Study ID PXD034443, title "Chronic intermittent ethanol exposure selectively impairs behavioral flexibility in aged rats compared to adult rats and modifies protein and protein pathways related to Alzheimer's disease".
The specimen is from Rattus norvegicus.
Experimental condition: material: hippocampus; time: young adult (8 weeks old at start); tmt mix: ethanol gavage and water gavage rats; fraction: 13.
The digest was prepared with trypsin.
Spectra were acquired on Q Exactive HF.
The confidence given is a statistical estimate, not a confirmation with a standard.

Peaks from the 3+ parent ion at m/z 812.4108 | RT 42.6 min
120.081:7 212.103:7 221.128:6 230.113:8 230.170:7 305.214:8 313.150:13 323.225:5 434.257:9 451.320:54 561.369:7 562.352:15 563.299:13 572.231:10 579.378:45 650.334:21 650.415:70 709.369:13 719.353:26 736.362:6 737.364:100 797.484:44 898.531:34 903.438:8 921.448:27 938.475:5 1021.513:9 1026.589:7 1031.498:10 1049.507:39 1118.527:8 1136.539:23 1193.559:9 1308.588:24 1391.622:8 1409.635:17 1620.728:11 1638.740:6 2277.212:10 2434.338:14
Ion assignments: 451.320: y1; 579.378: y2; 650.415: y3; 797.484: y4; 898.531: y5; 1026.589: y6; 434.257: b1; 563.299: b2; 650.334: b3; 737.364: b4; 921.448: b6; 1049.507: b7; 1136.539: b8; 1193.559: b9; 1308.588: b10; 1409.635: b11; 1638.740: b13; 561.369: y2-H2O; 562.352: y2-NH3; 719.353: b4-H2O; 903.438: b6-H2O; 1031.498: b7-H2O; 1118.527: b8-H2O; 1391.622: b11-H2O; 1620.728: b13-H2O; 709.369: a4; 1021.513: a7; 212.103: int(TQ-H2O); 230.113: int(TQ); 313.150: int(PSQ); 572.231: int(PSQSGD); 120.081: F immonium; 305.214: cleaved tag
Best hit: [TMTpro]-EESSPSQSGDTQTFAQK[TMTpro]
Estimated confidence: 0.99
Competing matches: none found
Modifications: a TMTpro tag on the N-terminus and a TMTpro tag on K17
Elemental formula: C90[13C]14H165N23[15N]4O39
Calculated mass: 2434.2109 Da
Mass error: -0.1 ppm
Intensity explained: 93%
From protein: Golgin A4 (Golga4, A0ABK0L400)
Residues: 103-119